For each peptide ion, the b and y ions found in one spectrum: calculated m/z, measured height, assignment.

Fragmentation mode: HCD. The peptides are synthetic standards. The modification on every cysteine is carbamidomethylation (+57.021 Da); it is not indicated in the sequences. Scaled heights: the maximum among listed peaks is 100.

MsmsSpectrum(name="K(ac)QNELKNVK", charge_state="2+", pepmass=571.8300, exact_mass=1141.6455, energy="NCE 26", ions=[(147.113, 44, "y1+"), (246.181, 17, "y2+"), (299.171, 65, "b2+"), (360.224, 32, "y3+"), (392.222, 4, "b6++"), (413.214, 11, "b3+"), (422.748, 3, "y7++"), (449.243, 14, "b7++"), (486.777, 10, "y8++"), (488.319, 24, "y4+"), (498.777, 17, "b8++"), (542.257, 24, "b4+"), (601.403, 25, "y5+"), (655.341, 21, "b5+"), (730.446, 16, "y6+"), (783.436, 11, "b6+"), (844.489, 100, "y7+"), (897.479, 20, "b7+"), (972.547, 18, "y8+"), (996.547, 46, "b8+")])

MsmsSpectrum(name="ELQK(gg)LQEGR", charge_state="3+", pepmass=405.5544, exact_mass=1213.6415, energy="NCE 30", ions=[(175.119, 19, "y1+"), (232.140, 47, "y2+"), (243.134, 3, "b2+"), (245.124, 2, "y4++"), (301.666, 2, "y5++"), (361.183, 72, "y3+"), (422.735, 4, "y6++"), (489.242, 100, "y4+"), (602.326, 39, "y5+"), (613.330, 3, "b4+"), (844.464, 4, "y6+")])

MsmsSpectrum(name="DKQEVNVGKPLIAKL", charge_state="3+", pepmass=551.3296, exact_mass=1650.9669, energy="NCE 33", ions=[(132.102, 34, "y1+"), (244.129, 51, "b2+"), (260.197, 74, "y2+"), (300.653, 1, "b5++"), (327.731, 60, "y6++"), (331.234, 49, "y3+"), (357.674, 9, "b6++"), (372.188, 33, "b3+"), (391.779, 5, "y7++"), (407.209, 2, "b7++"), (420.289, 3, "y8++"), (435.719, 2, "b8++"), (444.318, 24, "y4+"), (469.823, 5, "y9++"), (499.767, 2, "b9++"), (501.230, 31, "b4+"), (526.845, 9, "y10++"), (548.293, 5, "b10++"), (557.402, 11, "y5+"), (576.379, 11, "y11++"), (600.299, 32, "b5+"), (604.835, 7, "b11++"), (640.900, 14, "y12++"), (654.455, 100, "y6+"), (661.377, 5, "b12++"), (704.930, 27, "y13++"), (714.342, 27, "b6+"), (760.943, 4, "b14++"), (782.550, 5, "y7+"), (813.410, 21, "b7+"), (839.571, 30, "y8+"), (870.432, 13, "b8+"), (938.640, 6, "y9+"), (998.527, 7, "b9+"), (1052.683, 7, "y10+"), (1151.751, 3, "y11+")])

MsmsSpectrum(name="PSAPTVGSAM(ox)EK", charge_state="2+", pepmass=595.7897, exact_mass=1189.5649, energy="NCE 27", ions=[(147.113, 2, "y1+"), (185.092, 21, "b2+"), (256.129, 44, "b3+"), (276.155, 2, "y2+"), (353.182, 2, "b4+"), (423.191, 3, "y3+"), (454.230, 3, "b5+"), (468.229, 45, "y9++"), (494.228, 3, "y4+"), (503.747, 25, "y10++"), (553.298, 7, "b6+"), (581.260, 5, "y5+"), (638.281, 37, "y6+"), (737.350, 14, "y7+"), (838.398, 14, "y8+"), (935.450, 100, "y9+"), (1006.487, 21, "y10+"), (1044.467, 1, "b11+"), (1093.519, 20, "y11+")])

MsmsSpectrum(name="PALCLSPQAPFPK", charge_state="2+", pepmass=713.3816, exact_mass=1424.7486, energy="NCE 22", ions=[(169.097, 43, "b2+"), (244.166, 33, "y2+"), (282.181, 46, "b3+"), (391.234, 2, "y3+"), (442.212, 35, "b4+"), (488.287, 30, "y4+"), (555.296, 42, "b5+"), (559.324, 10, "y5+"), (572.795, 10, "y10++"), (629.337, 38, "y11++"), (642.328, 51, "b6+"), (664.855, 5, "y12++"), (687.382, 2, "y6+"), (739.381, 2, "b7+"), (784.435, 98, "y7+"), (867.439, 6, "b8+"), (871.467, 100, "y8+"), (938.476, 21, "b9+"), (984.551, 54, "y9+"), (1144.582, 63, "y10+"), (1182.598, 26, "b11+"), (1257.666, 32, "y11+"), (1328.703, 7, "y12+")])

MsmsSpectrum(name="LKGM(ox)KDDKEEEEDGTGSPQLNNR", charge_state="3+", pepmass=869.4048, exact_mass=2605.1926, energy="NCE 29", ions=[(175.119, 12, "y1+"), (242.186, 18, "b2+"), (289.162, 6, "y2+"), (371.204, 31, "y6++"), (403.205, 16, "y3+"), (414.720, 4, "y7++"), (446.243, 2, "b4+"), (516.289, 14, "y4+"), (522.265, 4, "y10++"), (574.338, 4, "b5+"), (595.790, 12, "b10++"), (644.347, 8, "y5+"), (660.311, 16, "b11++"), (689.365, 4, "b6+"), (724.832, 18, "b12++"), (741.400, 100, "y6+"), (773.342, 4, "y14++"), (782.346, 33, "b13++"), (804.392, 8, "b7+"), (810.857, 10, "b14++"), (828.432, 22, "y7+"), (861.380, 24, "b15++"), (885.454, 59, "y8+"), (889.891, 8, "b16++"), (901.911, 14, "y16++"), (932.487, 2, "b8+"), (933.407, 22, "b17++"), (959.425, 6, "y17++"), (986.501, 16, "y9+"), (1016.938, 4, "y18++"), (1043.523, 37, "y10+"), (1045.963, 4, "b19++"), (1061.530, 2, "b9+"), (1080.986, 4, "y19++"), (1158.550, 18, "y11+"), (1183.014, 16, "y21++"), (1190.572, 2, "b10+"), (1287.592, 8, "y12+"), (1416.635, 4, "y13+")])

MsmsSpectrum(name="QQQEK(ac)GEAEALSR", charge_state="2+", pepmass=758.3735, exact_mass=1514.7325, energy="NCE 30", ions=[(175.119, 7, "y1+"), (257.124, 16, "b2+"), (262.151, 17, "y2+"), (375.235, 11, "y3+"), (385.183, 5, "b3+"), (446.272, 21, "y4+"), (501.764, 5, "y9++"), (514.226, 7, "b4+"), (566.286, 1, "y10++"), (575.315, 13, "y5+"), (630.315, 4, "y11++"), (646.352, 29, "y6+"), (684.331, 2, "b5+"), (694.344, 1, "y12++"), (741.353, 5, "b6+"), (775.394, 13, "y7+"), (832.416, 100, "y8+"), (1002.521, 41, "y9+"), (1131.564, 32, "y10+"), (1259.623, 31, "y11+")])

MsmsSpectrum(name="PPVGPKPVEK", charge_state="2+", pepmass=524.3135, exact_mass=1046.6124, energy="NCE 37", ions=[(147.113, 45, "y1+"), (195.113, 19, "b2+"), (276.155, 31, "y2+"), (288.679, 2, "b6++"), (294.181, 16, "b3+"), (337.205, 6, "b7++"), (349.216, 4, "y6++"), (351.203, 17, "b4+"), (375.224, 4, "y3+"), (377.727, 19, "y7++"), (386.739, 7, "b8++"), (427.261, 14, "y8++"), (448.255, 2, "b5+"), (451.261, 4, "b9++"), (472.277, 67, "y4+"), (475.787, 100, "y9++"), (576.350, 46, "b6+"), (600.372, 5, "y5+"), (673.403, 2, "b7+"), (697.424, 19, "y6+"), (754.446, 84, "y7+"), (772.472, 25, "b8+"), (853.514, 40, "y8+"), (901.514, 25, "b9+"), (950.567, 61, "y9+")])

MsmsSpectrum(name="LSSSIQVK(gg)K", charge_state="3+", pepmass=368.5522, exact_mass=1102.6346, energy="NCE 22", ions=[(147.113, 18, "y1+"), (201.123, 56, "b2+"), (244.663, 3, "y3++"), (288.155, 4, "b3+"), (308.692, 6, "y4++"), (365.235, 22, "y5++"), (375.187, 26, "b4+"), (389.251, 59, "y2+"), (408.751, 18, "y6++"), (452.267, 45, "y7++"), (488.319, 97, "y3+"), (495.783, 57, "y8++"), (616.378, 100, "y4+"), (729.462, 30, "y5+"), (816.494, 30, "y6+")])

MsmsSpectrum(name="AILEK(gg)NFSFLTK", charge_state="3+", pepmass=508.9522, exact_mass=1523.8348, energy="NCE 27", ions=[(147.113, 5, "y1+"), (185.128, 27, "b2+"), (248.160, 13, "y2+"), (298.213, 3, "b3+"), (361.245, 8, "y3+"), (371.710, 2, "y6++"), (427.255, 1, "b4+"), (508.313, 12, "y4+"), (509.272, 2, "b8++"), (549.801, 21, "y8++"), (595.345, 28, "y5+"), (614.322, 15, "y9++"), (670.864, 100, "y10++"), (727.406, 4, "y11++"), (742.413, 13, "y6+"), (783.436, 2, "b6+"), (856.456, 17, "y7+"), (1098.594, 9, "y8+"), (1227.637, 2, "y9+")])

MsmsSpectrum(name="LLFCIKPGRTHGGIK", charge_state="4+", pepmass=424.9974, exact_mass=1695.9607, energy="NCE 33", ions=[(147.113, 38, "y1+"), (227.175, 18, "b2+"), (260.197, 9, "y2+"), (317.218, 4, "y3+"), (374.244, 10, "b3+"), (441.917, 35, "b11+++"), (461.764, 100, "y9++"), (490.938, 57, "y13+++"), (511.299, 3, "y5+"), (525.812, 63, "y10++"), (528.633, 8, "y14+++"), (534.274, 2, "b4+"), (582.354, 43, "y11++"), (612.346, 3, "y6+"), (662.371, 93, "b11++"), (719.393, 3, "b13++"), (735.904, 24, "y13++"), (825.469, 4, "y8+"), (922.522, 75, "y9+"), (1050.617, 10, "y10+")])

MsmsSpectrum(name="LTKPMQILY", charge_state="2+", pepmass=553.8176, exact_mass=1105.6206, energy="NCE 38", ions=[(182.081, 100, "y1+"), (215.139, 16, "b2+"), (286.167, 1, "b5++"), (295.165, 45, "y2+"), (343.234, 7, "b3+"), (350.197, 14, "b6++"), (440.287, 2, "b4+"), (536.308, 2, "y4+"), (571.327, 8, "b5+"), (699.386, 76, "b6+"), (764.401, 3, "y6+"), (812.470, 34, "b7+"), (892.496, 6, "y7+"), (925.554, 2, "b8+"), (993.544, 2, "y8+")])